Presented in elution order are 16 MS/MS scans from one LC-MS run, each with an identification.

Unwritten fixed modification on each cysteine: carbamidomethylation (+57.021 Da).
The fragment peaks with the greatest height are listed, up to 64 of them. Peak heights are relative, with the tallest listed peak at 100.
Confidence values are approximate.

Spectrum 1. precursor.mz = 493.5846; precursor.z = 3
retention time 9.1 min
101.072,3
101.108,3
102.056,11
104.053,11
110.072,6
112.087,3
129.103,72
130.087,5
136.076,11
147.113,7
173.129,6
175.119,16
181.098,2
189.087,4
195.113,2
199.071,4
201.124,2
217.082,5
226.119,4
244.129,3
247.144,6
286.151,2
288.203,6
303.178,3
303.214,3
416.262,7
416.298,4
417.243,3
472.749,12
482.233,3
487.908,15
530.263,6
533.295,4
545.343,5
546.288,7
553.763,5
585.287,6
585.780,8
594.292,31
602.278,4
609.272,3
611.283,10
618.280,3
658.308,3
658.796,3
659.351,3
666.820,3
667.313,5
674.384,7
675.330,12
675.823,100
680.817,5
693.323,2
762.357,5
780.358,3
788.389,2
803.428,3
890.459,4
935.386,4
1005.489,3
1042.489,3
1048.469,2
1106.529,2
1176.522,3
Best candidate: KYQDRENELQR
How sure: confident
Share of listed intensity explained: 49%; Backbone bonds with an ion: 9 of 10; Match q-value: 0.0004
Labelled peaks:
mz,ion
101.072,Q immonium
101.108,a1
102.056,E immonium
112.087,R-17 immonium
136.076,Y immonium
175.119,y1
286.151,y2-17
303.178,y2
416.262,y3
472.749,y7^2+
487.908,precursor-17^3+
530.263,y8^2+
585.287,y9-18^2+
585.780,y9-17^2+
594.292,y9^2+
659.351,y5
666.820,y10-18^2+
667.313,y10-17^2+
675.823,y10^2+
788.389,y6
1042.489,y8-17

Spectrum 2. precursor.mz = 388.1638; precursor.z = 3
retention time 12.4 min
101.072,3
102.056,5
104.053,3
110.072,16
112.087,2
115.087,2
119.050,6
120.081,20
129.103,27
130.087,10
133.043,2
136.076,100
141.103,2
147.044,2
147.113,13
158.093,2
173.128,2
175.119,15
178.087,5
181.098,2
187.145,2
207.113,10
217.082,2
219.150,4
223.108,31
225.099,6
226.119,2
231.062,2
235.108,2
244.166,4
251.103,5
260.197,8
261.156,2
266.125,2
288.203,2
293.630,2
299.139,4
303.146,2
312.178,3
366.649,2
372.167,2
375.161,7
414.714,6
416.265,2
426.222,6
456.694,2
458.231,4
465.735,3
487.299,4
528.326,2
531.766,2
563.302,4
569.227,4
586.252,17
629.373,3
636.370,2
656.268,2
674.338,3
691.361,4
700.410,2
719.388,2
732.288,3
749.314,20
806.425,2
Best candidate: YSYYCNHR
How sure: confident
Share of listed intensity explained: 55%; Backbone bonds with an ion: 6 of 7; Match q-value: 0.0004
Labelled peaks:
mz,ion
110.072,H immonium
112.087,R-17 immonium
133.043,C(cam) immonium
136.076,Y immonium
158.093,y1-17
175.119,y1
223.108,a2
251.103,b2
293.630,y4^2+
312.178,y2
366.649,y5-17^2+
375.161,y5^2+
426.222,y3
456.694,y6^2+
569.227,y4-17
586.252,y4
732.288,y5-17
749.314,y5

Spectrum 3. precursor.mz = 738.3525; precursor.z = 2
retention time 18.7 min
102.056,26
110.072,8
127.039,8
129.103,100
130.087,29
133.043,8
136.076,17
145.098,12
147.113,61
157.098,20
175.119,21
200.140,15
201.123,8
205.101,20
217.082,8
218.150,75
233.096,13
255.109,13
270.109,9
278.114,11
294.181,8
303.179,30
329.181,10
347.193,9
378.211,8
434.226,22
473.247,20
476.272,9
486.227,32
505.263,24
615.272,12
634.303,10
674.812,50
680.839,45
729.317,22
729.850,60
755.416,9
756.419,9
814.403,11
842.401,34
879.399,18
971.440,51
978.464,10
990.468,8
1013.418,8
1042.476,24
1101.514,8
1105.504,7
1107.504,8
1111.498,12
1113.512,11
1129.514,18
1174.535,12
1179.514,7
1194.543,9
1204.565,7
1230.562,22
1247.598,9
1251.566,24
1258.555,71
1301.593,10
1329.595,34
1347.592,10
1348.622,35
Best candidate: DRVDENIEASEAK
How sure: confident
Share of listed intensity explained: 62%; Backbone bonds with an ion: 12 of 12; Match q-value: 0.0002
Labelled peaks:
mz,ion
102.056,E immonium
129.103,y1-18
130.087,y1-17
147.113,y1
200.140,y2-18
201.123,y2-17
217.082,SE internal
218.150,y2
255.109,b2-17
329.181,y3-18
347.193,y3
434.226,y4
486.227,b4
505.263,y5
615.272,b5
634.303,y6
680.839,y12^2+
729.317,b6
814.403,a7
842.401,b7
971.440,b8
990.468,y9
1042.476,b9
1101.514,a10
1105.504,y10
1111.498,b10-18
1129.514,b10
1204.565,y11
1230.562,a11
1258.555,b11
1301.593,a12
1329.595,b12
Probable co-eluting peptide: KPGSEVNM(+15.99)TVDAGR (2+, m/z 738.86): y1 175.119, y3 303.179, y8 879.399, y9 978.464, y10 1107.504, b11 1174.535, y11 1194.543, y12 1251.566, y13 1348.622

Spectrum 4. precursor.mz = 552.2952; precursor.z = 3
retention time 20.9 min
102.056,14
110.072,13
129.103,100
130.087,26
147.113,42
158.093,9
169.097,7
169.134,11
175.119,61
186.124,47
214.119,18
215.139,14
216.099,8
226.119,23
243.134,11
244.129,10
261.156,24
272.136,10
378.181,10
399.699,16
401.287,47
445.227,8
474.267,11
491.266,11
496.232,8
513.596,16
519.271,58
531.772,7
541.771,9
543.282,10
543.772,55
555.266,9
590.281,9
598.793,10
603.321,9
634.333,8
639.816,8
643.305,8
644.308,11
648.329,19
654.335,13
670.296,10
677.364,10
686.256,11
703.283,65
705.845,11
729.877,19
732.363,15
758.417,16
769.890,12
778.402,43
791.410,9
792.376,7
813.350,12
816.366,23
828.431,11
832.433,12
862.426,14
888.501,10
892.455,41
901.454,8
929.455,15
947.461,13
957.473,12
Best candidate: VPWRDDKGNINVNK
How sure: confident
Share of listed intensity explained: 35%; Backbone bonds with an ion: 8 of 13; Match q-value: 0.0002
Labelled peaks:
mz,ion
129.103,y1-18
130.087,y1-17
147.113,y1
169.134,a2
244.129,y2-17
261.156,y2
474.267,y4
519.271,y13^3+
555.266,PWRD internal
639.816,b11-17^2+
648.329,b11^2+
654.335,b5
670.296,PWRDD internal
729.877,y12^2+
758.417,y7
769.890,y13-17^2+
778.402,y13^2+

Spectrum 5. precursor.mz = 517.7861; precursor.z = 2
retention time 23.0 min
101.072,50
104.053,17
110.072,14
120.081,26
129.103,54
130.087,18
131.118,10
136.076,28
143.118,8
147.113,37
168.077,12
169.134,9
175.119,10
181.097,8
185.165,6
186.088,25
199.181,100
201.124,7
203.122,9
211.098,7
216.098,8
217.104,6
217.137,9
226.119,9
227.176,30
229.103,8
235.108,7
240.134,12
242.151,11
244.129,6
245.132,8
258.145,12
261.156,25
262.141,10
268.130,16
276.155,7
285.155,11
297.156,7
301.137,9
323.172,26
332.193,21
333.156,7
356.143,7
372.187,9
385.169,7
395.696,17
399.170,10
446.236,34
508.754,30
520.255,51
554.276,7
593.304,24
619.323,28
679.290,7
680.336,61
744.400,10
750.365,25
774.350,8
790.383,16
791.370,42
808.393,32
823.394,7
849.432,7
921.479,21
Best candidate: ILQSFGQNK
How sure: confident
Share of listed intensity explained: 56%; Backbone bonds with an ion: 7 of 8; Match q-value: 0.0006
Labelled peaks:
mz,ion
101.072,Q immonium
120.081,F immonium
129.103,y1-18
130.087,y1-17
147.113,y1
186.088,GQ internal
199.181,a2
216.098,QS internal
227.176,b2
235.108,SF internal
242.151,LQ internal
244.129,y2-17
261.156,y2
297.156,y5^2+
333.156,FGQ internal
372.187,y3-17
395.696,y7-18^2+
446.236,y4
593.304,y5
680.336,y6
790.383,y7-18
791.370,y7-17
808.393,y7
921.479,y8

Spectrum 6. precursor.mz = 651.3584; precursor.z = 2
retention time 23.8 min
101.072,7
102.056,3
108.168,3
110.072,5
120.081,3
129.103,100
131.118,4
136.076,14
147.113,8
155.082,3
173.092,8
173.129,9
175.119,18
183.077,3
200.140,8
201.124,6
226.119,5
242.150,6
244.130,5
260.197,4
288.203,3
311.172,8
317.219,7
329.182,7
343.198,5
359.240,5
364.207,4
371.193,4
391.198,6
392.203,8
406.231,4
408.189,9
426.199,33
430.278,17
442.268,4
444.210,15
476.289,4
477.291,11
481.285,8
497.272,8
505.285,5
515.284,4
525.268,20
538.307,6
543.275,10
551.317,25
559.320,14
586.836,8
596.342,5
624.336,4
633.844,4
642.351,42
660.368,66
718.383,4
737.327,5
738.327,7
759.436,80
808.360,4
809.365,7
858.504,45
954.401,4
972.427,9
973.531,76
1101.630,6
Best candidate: EAKDVVTEAAIR
How sure: confident
Share of listed intensity explained: 65%; Backbone bonds with an ion: 11 of 11; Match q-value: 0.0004
Labelled peaks:
mz,ion
102.056,a1
173.092,a2
173.129,VT-28 internal
175.119,y1
183.077,b2-18
200.140,AK internal
201.124,VT internal
244.130,KD internal
288.203,y2
311.172,b3-18
329.182,b3
343.198,KDV internal
359.240,y3
426.199,b4-18
430.278,y4
442.268,KDVV internal
444.210,b4
515.284,a5
525.268,b5-18
543.275,b5
551.317,y10^2+
559.320,y5
586.836,y11^2+
624.336,b6-18
642.351,b6
660.368,y6
759.436,y7
858.504,y8
973.531,y9
1101.630,y10

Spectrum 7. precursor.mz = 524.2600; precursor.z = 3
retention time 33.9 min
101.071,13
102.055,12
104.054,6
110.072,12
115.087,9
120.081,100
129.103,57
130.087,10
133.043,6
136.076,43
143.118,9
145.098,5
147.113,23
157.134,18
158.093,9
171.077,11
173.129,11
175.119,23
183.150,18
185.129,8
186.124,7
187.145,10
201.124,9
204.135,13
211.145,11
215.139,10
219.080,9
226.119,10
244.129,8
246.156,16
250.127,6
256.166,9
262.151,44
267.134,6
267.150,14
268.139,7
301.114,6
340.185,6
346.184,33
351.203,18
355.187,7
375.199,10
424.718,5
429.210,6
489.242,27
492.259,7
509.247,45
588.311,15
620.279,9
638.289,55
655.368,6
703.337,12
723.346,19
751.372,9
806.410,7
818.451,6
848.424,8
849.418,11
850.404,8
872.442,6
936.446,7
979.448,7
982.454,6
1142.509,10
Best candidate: FFKDGQPLEYGGGR
How sure: fairly confident
Share of listed intensity explained: 43%; Backbone bonds with an ion: 6 of 13; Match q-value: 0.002
Labelled peaks:
mz,ion
101.071,Q immonium
102.055,E immonium
120.081,F immonium
136.076,Y immonium
158.093,y1-17
175.119,y1
267.150,a2
301.114,DGQ internal
340.185,PLE internal
346.184,y4
424.718,y8^2+
429.210,KDGQ internal
509.247,y5
620.279,y6-18
638.289,y6
723.346,b6
751.372,y7
848.424,y8

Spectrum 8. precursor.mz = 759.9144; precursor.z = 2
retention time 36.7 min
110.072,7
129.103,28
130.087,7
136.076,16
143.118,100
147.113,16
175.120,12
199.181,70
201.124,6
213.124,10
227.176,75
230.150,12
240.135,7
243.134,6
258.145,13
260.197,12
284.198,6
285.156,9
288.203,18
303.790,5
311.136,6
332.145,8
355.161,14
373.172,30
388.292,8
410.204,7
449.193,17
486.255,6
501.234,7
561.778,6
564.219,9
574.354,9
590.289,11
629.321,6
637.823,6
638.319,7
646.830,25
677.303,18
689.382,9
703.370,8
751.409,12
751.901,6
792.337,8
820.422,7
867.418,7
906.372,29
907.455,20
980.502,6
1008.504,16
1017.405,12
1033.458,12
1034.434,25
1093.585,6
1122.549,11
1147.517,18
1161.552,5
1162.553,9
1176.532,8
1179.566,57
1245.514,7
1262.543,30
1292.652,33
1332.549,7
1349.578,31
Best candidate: ILIGNTSMDADKIK
How sure: confident
Share of listed intensity explained: 44%; Backbone bonds with an ion: 12 of 13; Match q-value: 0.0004
Labelled peaks:
mz,ion
129.103,y1-18
130.087,y1-17
147.113,y1
199.181,a2
227.176,b2
260.197,y2
284.198,LIG internal
285.156,IGN internal
388.292,y3
561.778,y10^2+
574.354,y5
590.289,y11^2+
637.823,y12-18^2+
638.319,y12-17^2+
646.830,y12^2+
689.382,y6
703.370,y13^2+
820.422,y7
907.455,y8
1008.504,y9
1122.549,y10
1161.552,y11-18
1179.566,y11
1292.652,y12

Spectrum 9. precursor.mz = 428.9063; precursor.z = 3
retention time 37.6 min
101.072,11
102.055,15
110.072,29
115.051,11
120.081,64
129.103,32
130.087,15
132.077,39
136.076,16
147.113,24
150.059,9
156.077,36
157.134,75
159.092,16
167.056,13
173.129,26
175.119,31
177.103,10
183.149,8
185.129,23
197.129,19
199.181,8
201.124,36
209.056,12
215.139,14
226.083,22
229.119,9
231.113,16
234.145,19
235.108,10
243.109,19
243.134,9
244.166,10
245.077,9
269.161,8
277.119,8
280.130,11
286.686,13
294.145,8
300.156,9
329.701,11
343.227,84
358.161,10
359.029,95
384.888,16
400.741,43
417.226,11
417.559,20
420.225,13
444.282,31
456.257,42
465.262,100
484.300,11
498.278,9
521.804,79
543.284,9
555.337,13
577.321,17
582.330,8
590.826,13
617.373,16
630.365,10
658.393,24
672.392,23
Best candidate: NQLEDLAGLRR
How sure: confident
Share of listed intensity explained: 35%; Backbone bonds with an ion: 6 of 10; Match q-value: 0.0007
Labelled peaks:
mz,ion
101.072,Q immonium
102.055,E immonium
175.119,y1
226.083,b2-17
243.109,b2
286.686,y5^2+
300.156,DLA internal
343.227,y6^2+
358.161,LED internal
400.741,y7^2+
456.257,y8-18^2+
465.262,y8^2+
484.300,y4-17
521.804,y9^2+
555.337,y5-17
577.321,y10-17^2+

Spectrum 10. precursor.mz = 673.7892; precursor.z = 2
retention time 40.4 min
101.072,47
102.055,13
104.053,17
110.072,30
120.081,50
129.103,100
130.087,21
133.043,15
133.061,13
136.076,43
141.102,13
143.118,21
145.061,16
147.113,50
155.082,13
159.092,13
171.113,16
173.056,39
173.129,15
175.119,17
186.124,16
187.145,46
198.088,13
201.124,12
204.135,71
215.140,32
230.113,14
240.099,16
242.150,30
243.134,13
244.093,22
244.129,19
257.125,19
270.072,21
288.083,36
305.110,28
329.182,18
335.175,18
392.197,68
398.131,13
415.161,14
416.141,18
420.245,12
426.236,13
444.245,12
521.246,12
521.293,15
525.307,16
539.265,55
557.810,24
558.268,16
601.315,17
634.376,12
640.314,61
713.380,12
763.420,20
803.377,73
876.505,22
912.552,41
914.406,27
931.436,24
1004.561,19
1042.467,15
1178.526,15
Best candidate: DGDQQYTFGMGK
How sure: confident
Share of listed intensity explained: 58%; Backbone bonds with an ion: 10 of 11; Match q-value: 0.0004
Labelled peaks:
mz,ion
101.072,Q immonium
104.053,M immonium
120.081,F immonium
129.103,y1-18
130.087,y1-17
136.076,Y immonium
145.061,a2
147.113,y1
173.056,b2
186.124,y2-18
204.135,y2
244.093,DQ internal
257.125,QQ internal
270.072,b3-18
288.083,b3
335.175,y3
392.197,y4
398.131,b4-18
416.141,b4
521.246,y9-18^2+
539.265,y5
640.314,y6
803.377,y7
914.406,y8-17
931.436,y8
1042.467,y9-17
Probable co-eluting peptide: TLQQLELTTATK (2+, m/z 673.88): b2 215.140, y4 420.245, y5 521.293, y6 634.376, b6 713.380, y7 763.420, y8 876.505, y9 1004.561

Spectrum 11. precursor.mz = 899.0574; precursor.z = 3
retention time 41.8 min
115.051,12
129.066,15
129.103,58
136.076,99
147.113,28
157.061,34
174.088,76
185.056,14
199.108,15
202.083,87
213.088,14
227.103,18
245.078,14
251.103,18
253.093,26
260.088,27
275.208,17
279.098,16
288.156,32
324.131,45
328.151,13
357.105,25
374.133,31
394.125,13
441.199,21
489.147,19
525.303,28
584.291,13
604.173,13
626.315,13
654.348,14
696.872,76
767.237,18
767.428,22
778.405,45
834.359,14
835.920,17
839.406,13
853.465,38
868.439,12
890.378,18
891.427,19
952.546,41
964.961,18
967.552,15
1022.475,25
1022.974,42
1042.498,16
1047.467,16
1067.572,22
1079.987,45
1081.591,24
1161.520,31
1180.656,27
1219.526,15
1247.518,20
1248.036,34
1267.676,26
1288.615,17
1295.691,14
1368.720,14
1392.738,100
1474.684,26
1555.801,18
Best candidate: NSGDYDDEEDYPDLDGKLESYKK
How sure: confident
Share of listed intensity explained: 68%; Backbone bonds with an ion: 17 of 22; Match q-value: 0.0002
Labelled peaks:
mz,ion
129.103,y1-18
136.076,Y immonium
147.113,y1
174.088,a2
185.056,b2-17
202.083,b2
213.088,PD internal
245.078,DE internal
251.103,SY internal
260.088,SGD internal
275.208,y2
279.098,DY internal
357.105,b4-17
374.133,b4
394.125,DYD internal
441.199,PDLD internal
489.147,DDEE internal
525.303,y4
626.315,PDLDGK internal
654.348,y5
696.872,y12^2+
767.428,y6
778.405,y13^2+
835.920,y14^2+
891.427,y15-18^2+
952.546,y8
964.961,y16^2+
1022.475,y17^2+
1022.974,y17^2+ iso1
1067.572,y9
1079.987,y18^2+
1161.520,y19^2+
1180.656,y10
1295.691,y11
1392.738,y12
1555.801,y13

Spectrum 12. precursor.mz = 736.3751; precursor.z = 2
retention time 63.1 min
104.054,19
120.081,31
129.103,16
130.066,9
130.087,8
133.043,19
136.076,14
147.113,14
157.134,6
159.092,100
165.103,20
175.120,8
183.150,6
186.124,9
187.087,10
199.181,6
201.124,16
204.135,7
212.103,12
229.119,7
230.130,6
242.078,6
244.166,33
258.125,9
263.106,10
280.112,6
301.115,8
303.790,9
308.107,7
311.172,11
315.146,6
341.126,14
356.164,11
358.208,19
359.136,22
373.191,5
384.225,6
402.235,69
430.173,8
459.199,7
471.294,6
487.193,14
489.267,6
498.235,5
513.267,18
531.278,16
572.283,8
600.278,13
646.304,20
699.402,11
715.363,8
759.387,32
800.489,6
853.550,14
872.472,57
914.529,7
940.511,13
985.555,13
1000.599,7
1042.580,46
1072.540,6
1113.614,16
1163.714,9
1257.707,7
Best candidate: GDWAGIILDEPTGK
How sure: confident
Share of listed intensity explained: 60%; Backbone bonds with an ion: 10 of 13; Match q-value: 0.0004
Labelled peaks:
mz,ion
129.103,y1-18
130.087,y1-17
147.113,y1
159.092,W immonium
186.124,y2-18
201.124,LD-28 internal
204.135,y2
229.119,LD internal
230.130,WA-28 internal
258.125,WA internal
315.146,WAG internal
341.126,b3-18
359.136,b3
384.225,y4-18
402.235,y4
430.173,b4
459.199,a5
487.193,b5
513.267,y5-18
531.278,y5
572.283,a6
600.278,b6
646.304,y6
759.387,y7
872.472,y8
985.555,y9
1042.580,y10
1113.614,y11

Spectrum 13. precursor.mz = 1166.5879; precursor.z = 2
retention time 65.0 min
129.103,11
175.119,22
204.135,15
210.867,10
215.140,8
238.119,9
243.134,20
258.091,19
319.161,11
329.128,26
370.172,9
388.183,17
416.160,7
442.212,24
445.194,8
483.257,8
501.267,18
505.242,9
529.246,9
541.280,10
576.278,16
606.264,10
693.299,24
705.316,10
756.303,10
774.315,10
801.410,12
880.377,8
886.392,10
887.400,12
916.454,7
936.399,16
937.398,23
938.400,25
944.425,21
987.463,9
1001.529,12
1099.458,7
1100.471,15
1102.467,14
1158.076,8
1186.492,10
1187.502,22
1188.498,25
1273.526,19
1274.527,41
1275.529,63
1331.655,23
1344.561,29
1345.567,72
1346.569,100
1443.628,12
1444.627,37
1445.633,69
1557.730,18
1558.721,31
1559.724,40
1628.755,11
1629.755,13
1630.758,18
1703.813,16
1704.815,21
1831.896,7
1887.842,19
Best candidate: GSTAALKGDSLPDLSTIEAWDGK
How sure: fairly confident
Share of listed intensity explained: 21%; Backbone bonds with an ion: 10 of 22; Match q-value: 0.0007
Labelled peaks:
mz,ion
129.103,y1-18
204.135,y2
319.161,y3
370.172,b5-18
388.183,b5
483.257,b6-18
501.267,b6
505.242,y4
541.280,b12-17^2+
576.278,y5
705.316,y6
801.410,b9
916.454,y17^2+
1001.529,b11
1158.076,precursor-17^2+
1331.655,y12
1629.755,y15-17
1630.758,y15-17 iso1
1703.813,y16
1704.815,y16 iso1
1831.896,y17
Probable co-eluting peptide: LEDSPCALVASSYGWSGNMER (2+, m/z 1165.01): y1 175.119, b2 243.134, b4 445.194, y5 606.264, y6 693.299, b8 886.392, y8 936.399, y9 1099.458, y10 1186.492, y11 1273.526, y12 1344.561, y13 1443.628

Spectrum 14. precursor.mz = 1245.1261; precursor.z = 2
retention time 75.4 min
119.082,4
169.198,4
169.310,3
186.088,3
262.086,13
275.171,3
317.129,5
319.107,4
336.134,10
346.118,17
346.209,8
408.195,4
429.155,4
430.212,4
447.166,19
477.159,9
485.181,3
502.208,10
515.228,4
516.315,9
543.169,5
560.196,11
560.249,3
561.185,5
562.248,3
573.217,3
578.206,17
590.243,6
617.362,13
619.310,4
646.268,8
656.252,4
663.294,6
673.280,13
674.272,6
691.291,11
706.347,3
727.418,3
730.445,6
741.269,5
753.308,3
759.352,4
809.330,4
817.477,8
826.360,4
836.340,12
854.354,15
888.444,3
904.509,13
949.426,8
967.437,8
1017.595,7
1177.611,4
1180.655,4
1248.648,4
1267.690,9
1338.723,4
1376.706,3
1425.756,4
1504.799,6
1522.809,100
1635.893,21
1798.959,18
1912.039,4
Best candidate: TCGQMIYLPSASYLSSLTGLAQK
How sure: confident
Share of listed intensity explained: 79%; Backbone bonds with an ion: 19 of 22; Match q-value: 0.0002
Labelled peaks:
mz,ion
186.088,GQ internal
262.086,b2
275.171,y2
317.129,GQM internal
319.107,b3
346.118,CGQ internal
346.209,y3
408.195,MIY internal
429.155,b4-18
430.212,GQMI internal
447.166,b4
477.159,CGQM internal
516.315,y5
560.196,b5-18
561.185,b5-17
578.206,b5
617.362,y6
619.310,PSASYL internal
663.294,a6
673.280,b6-18
691.291,b6
730.445,y7
817.477,y8
826.360,a7
836.340,b7-18
854.354,b7
904.509,y9
949.426,b8-18
967.437,b8
1017.595,y10
1180.655,y11
1267.690,y12
1338.723,y13
1425.756,y14
1504.799,y15-18
1522.809,y15
1635.893,y16
1798.959,y17
1912.039,y18

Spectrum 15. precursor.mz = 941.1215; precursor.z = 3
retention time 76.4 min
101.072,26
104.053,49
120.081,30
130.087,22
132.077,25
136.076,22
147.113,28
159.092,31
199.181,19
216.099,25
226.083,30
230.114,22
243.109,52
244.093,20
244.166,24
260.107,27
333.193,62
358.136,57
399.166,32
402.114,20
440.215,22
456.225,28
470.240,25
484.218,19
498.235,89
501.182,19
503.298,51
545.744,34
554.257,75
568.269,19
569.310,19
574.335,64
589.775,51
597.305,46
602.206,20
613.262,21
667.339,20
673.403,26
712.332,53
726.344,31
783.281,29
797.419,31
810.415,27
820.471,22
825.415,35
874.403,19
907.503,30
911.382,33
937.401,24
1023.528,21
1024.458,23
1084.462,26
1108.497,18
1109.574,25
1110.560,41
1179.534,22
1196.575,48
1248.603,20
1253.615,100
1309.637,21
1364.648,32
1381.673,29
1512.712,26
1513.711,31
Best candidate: NQDPLNDNITALMQGSSDSFVAGLWK
How sure: confident
Share of listed intensity explained: 55%; Backbone bonds with an ion: 16 of 25; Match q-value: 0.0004
Labelled peaks:
mz,ion
101.072,Q immonium
104.053,M immonium
120.081,F immonium
130.087,y1-17
147.113,y1
159.092,W immonium
216.099,QD-28 internal
226.083,b2-17
243.109,b2
244.093,QD internal
260.107,MQ internal
333.193,y2
358.136,b3
440.215,DPLN internal
503.298,y4
554.257,PLNDN internal
568.269,b5
574.335,y5
667.339,PLNDNI internal
673.403,y6
820.471,y7
907.503,y8
911.382,b8
1024.458,b9
1108.497,b10-17
1109.574,y10
1179.534,b11-17
1253.615,y12
1309.637,b12
1364.648,y13-17
1381.673,y13
1512.712,y14
1513.711,y14 iso1

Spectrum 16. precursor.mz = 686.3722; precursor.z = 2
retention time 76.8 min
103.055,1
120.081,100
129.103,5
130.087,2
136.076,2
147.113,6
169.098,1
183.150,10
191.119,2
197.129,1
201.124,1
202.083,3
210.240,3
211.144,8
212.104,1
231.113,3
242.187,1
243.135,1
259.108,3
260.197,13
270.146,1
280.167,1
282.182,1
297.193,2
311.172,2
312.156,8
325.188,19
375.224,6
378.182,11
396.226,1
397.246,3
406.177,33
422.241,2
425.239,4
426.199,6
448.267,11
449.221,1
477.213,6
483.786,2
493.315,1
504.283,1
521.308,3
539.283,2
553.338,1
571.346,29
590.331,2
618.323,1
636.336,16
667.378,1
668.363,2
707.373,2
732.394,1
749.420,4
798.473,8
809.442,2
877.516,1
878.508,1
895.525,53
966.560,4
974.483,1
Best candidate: (-17.03)-QFFAPLNPVDIK
How sure: confident
Share of listed intensity explained: 91%; Backbone bonds with an ion: 8 of 11; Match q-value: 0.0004
Labelled peaks:
mz,ion
120.081,F immonium
129.103,y1-18
130.087,y1-17
147.113,y1
169.098,AP internal
183.150,PL-28 internal
197.129,PV internal
211.144,PL internal
212.104,NP internal
231.113,a2
242.187,y2-18
259.108,b2
260.197,y2
282.182,APL internal
311.172,NPV internal
312.156,PVD internal
325.188,PLN internal
375.224,y3
378.182,a3
396.226,APLN internal
406.177,b3
422.241,PLNP internal
425.239,PVDI internal
426.199,NPVD internal
448.267,y8^2+
449.221,a4
477.213,b4
483.786,y9^2+
521.308,PLNPV internal
553.338,y5-18
571.346,y5
636.336,PLNPVD internal
667.378,y6-18
668.363,y6-17
798.473,y7
877.516,y8-18
878.508,y8-17
895.525,y8
966.560,y9

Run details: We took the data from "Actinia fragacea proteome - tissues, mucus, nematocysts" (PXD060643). Organism(s): Actinia fragacea. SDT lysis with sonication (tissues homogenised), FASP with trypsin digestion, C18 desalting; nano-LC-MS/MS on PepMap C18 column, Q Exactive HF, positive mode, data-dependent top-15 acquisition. The digesting enzyme was trypsin. Spectra from Q Exactive HF, fragmentation method HCD.